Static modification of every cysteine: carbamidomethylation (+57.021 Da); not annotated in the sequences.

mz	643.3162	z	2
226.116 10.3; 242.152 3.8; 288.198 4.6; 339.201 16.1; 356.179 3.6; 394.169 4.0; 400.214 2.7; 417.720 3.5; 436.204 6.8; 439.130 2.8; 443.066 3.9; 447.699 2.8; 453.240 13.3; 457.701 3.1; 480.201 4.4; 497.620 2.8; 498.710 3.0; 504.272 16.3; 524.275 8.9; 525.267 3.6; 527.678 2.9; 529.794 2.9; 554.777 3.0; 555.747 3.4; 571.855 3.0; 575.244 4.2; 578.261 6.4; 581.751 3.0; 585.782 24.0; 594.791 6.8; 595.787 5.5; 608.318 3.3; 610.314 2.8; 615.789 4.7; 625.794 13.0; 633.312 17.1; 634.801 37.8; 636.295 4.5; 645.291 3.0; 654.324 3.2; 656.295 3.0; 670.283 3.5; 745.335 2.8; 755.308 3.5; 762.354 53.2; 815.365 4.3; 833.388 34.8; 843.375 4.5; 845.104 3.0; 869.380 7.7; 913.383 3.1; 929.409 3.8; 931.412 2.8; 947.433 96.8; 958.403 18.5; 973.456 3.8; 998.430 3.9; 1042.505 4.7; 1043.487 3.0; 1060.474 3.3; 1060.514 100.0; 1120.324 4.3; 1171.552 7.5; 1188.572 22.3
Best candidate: PQINAEESEIR
Posterior probability: 99%
Lower-ranked matches: n/a
Chemical formula: C53H88N16O21; Precursor mass error: -10.2 ppm; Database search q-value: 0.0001; Peptide ends: one end was not made by the enzyme; Stretches of unproven order: S8-E9, I10-R11
Fragment assignments:
mz,ion
226.116,b(2)
288.198,y(2)
339.201,b(3)
400.214,y(3)-NH3
453.240,b(4)
504.272,y(4)
524.275,b(5)
585.782,y(10)-H2O²⁺
594.791,y(10)²⁺
633.312,y(5)
634.801,precursor-NH3²⁺
636.295,b(6)-NH3
762.354,y(6)
833.388,y(7)
947.433,y(8)
998.430,b(9)
1042.505,y(9)-H2O
1043.487,y(9)-NH3
1060.514,y(9)
1171.552,y(10)-NH3
1188.572,y(10)

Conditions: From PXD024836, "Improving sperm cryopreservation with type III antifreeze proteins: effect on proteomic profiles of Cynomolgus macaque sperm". Sample details: organism: Macaca fascicularis; material: sperm. enzyme=trypsin. MS/MS acquired on timsTOF Pro.